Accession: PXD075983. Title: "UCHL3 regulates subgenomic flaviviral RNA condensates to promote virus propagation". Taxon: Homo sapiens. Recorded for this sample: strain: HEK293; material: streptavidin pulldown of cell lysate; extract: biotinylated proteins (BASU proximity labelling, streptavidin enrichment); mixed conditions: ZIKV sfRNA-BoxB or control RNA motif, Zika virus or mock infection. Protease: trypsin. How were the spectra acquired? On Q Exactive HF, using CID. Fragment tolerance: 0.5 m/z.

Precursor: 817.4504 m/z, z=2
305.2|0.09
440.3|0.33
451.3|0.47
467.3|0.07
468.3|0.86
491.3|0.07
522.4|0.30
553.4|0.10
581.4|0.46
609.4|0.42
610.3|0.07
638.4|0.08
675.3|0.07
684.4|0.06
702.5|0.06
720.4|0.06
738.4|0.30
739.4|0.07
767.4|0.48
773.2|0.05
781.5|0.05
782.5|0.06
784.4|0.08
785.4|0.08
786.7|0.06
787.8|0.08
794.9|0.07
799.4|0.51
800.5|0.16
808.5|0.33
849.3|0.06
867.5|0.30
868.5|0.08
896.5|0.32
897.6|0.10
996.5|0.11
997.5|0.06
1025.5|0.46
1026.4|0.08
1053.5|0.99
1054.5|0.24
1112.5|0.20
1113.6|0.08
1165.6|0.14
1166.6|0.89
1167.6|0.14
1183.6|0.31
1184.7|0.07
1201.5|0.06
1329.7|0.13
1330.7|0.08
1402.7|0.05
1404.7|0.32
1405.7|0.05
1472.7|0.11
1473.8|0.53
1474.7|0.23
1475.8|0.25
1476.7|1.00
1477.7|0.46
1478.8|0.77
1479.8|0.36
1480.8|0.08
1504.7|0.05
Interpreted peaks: a1 = 440.3, y1 = 451.3, b1 = 468.3, y2 = 522.4, a2 = 553.4, b2 = 581.4, y3 = 609.4, b3 = 638.4, y4-18 = 720.4, y4 = 738.4, b4 = 767.4, precursor-18^2 = 808.5, y5-18 = 849.3, y5 = 867.5, b5 = 896.5, b5 13C = 897.6, y6 = 996.5, b6 = 1025.5, b6 13C = 1026.4, y7 = 1053.5, y7 13C = 1054.5, b7 = 1112.5, b7 13C = 1113.6, b8-18 = 1165.6, y8 = 1166.6, y8 13C = 1167.6, b8 = 1183.6, b8 13C = 1184.7
Sequence: [+304.2071]-YIGEEESAK[+304.2071] (prob. 99%)
Formula: C60[13C]14H118N12[15N]4O24
Calculated monoisotopic mass: 1632.8856 Da
Mass error: +0.4 ppm
Bonds covered: 8 of 8
Residues the ladder does not order: none